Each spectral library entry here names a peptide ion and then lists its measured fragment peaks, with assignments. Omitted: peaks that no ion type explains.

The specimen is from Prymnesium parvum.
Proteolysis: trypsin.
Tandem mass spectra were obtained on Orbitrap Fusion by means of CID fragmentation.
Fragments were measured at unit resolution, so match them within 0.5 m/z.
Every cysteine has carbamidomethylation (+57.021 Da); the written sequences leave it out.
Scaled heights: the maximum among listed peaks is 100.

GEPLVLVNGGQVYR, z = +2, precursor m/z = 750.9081
284.1	3	b3
338.3	32	y2
369.3	5	a4
397.1	12	b4 or y7 2+
437.3	35	y3
438.3	3	y3 iso1
468.3	7	a5
496.3	64	b5
497.3	17	b5 iso1
565.3	14	y4
566.4	3	y4 iso1
591.4	2	b6-H2O
609.3	63	b6
657.9	100	y12 2+
679.4	46	y6
680.4	20	y6 iso1
690.5	2	b7-H2O
708.4	82	b7
709.5	21	b7 iso1
742.4	31	precursor-H2O 2+
793.4	90	y7
794.4	32	y7 iso1
805.4	7	b8-NH3
806.5	4	b8-NH3 iso1
822.5	26	b8
823.4	7	b8 iso1
879.5	8	b9
880.5	4	b9 iso1
892.5	66	y8
893.4	25	y8 iso1
936.6	11	b10
937.6	3	b10 iso1
987.6	2	y9-H2O
1005.6	96	y9
1006.6	43	y9 iso1
1047.6	3	b11-NH3
1064.6	21	b11
1065.6	8	b11 iso1
1104.6	16	y10
1105.6	12	y10 iso1
1146.6	5	b12-NH3
1163.7	28	b12
1164.6	8	b12 iso1
1217.7	3	y11
1309.6	5	b13-NH3
1310.6	2	b13-NH3 iso1
1326.8	37	b13
1327.7	21	b13 iso1
Estimated confidence: very strong